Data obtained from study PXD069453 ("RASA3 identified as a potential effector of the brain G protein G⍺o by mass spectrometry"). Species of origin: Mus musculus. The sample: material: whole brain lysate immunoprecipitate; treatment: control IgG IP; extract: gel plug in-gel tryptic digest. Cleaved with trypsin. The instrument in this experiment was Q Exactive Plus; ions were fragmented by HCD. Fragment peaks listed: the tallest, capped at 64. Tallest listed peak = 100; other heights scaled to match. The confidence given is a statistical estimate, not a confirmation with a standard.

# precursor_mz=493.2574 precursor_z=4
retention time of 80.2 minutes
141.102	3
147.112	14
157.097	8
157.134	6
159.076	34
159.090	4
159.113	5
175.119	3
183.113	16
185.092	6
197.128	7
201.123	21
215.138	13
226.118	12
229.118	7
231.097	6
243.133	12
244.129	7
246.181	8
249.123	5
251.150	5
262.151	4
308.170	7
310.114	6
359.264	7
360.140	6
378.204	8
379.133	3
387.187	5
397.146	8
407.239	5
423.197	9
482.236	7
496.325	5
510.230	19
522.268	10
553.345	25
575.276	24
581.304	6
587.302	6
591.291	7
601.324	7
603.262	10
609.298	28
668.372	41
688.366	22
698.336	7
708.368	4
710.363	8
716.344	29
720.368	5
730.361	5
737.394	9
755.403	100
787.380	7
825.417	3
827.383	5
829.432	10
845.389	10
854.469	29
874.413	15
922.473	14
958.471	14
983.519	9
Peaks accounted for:
147.112,y1
246.181,y2
359.264,y3
496.325,y4
553.345,y5
668.372,y6
755.403,y7
378.204,y7++
854.469,y8
983.519,y9
159.076,b2
387.187,b4
874.413,b8
737.394,y7-H2O
201.123,LD-CO internal
215.138,EL-CO internal
229.118,LD internal
231.097,TE internal
243.133,EL internal
244.129,DK internal
251.150,HL internal
308.170,GHL internal
310.114,N(deam)GH internal
360.140,TEE internal
397.146,SN(deam)GH internal
407.239,GHLV internal
423.197,N(deam)GHL internal
ID: SALDKTEELEVSN(deam)GHLVK
How sure: very strong, 99%
Chemical formula: C84H140N22O32 | Theoretical neutral mass: 1969.0004 Da | Mass error: +0.0 ppm | Backbone bonds with an ion: 12 of 17 | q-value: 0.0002 | Residues the ladder does not order: S1-A2, L3-D4, K5-E8